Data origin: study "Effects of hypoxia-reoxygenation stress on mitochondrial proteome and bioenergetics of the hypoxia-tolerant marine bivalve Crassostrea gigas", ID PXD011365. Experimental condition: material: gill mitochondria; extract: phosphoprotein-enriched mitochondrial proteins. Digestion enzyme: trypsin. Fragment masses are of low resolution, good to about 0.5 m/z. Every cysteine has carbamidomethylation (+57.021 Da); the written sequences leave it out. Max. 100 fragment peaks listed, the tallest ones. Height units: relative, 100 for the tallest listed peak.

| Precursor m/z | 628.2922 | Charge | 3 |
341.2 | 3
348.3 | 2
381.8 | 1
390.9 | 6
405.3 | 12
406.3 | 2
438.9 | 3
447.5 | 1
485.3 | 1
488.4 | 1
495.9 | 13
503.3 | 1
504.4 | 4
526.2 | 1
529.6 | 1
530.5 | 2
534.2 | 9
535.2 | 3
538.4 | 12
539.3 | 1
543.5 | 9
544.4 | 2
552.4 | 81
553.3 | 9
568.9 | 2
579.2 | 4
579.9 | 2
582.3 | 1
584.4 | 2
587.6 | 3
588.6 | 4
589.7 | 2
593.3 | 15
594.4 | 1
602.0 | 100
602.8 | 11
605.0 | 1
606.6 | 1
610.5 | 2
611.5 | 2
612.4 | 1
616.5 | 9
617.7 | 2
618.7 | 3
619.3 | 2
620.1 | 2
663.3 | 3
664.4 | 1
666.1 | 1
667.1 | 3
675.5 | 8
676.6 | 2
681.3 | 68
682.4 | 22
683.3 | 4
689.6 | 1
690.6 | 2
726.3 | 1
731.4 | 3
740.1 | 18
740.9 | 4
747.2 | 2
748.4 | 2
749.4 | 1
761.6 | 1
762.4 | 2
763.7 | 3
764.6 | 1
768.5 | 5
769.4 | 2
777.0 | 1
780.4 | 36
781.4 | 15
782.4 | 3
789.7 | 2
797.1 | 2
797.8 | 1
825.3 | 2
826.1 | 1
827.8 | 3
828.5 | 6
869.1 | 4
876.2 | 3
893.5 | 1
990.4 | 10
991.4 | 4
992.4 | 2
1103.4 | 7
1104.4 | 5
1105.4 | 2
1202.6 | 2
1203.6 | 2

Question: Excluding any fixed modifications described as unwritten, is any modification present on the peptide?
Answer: None.

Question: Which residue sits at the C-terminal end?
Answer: The residue is lysine (K).

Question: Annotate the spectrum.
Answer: 405.3 -> y5, 534.2 -> y6 +E, 681.3 -> y7 +F, 341.2 -> y7++, 780.4 -> y8 +V, 390.9 -> y8++, 504.4 -> y10++ +NL, 990.4 -> b8, 495.9 -> b8++, 1103.4 -> b9 +L, 552.4 -> b9++, 602.0 -> b10++ +V, 675.5 -> b11++ +F, 740.1 -> b12++ +E, 768.5 -> b13++ +G, 797.1 -> b14++ +G, 825.3 -> b15++ +G, 663.3 -> y7-H2O, 543.5 -> b9-H2O++, 593.3 -> b10-NH3++ or b10-H2O++, 406.3 -> y5 isotope, 535.2 -> y6 isotope, 664.4 -> y7-H2O isotope, 682.4 -> y7 isotope, 781.4 -> y8 isotope, 991.4 -> b8 isotope, 1104.4 -> b9 isotope

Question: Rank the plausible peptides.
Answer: DHSYPFENLVFEGGGSK
Confidence in the match: 99%